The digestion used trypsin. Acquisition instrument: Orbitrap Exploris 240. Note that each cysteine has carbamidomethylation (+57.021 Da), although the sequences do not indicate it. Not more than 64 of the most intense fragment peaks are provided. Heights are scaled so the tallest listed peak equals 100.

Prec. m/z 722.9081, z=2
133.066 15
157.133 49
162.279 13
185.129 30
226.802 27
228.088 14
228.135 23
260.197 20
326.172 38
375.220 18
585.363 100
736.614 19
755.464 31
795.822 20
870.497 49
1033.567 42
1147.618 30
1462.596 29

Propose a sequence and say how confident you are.
ALLNYDGLPLDIK
Estimated confidence: high

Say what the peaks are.
157.133	a2
185.129	b2
228.135	internal LN
260.197	y2
326.172	internal PLD
375.220	y3
585.363	y5
755.464	y7
870.497	y8
1033.567	y9
1147.618	y10

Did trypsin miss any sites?
Count: 0.

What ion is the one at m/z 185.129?
Ion b2 is the peak at m/z 185.129: the first 2 residues (AL), charge 1+.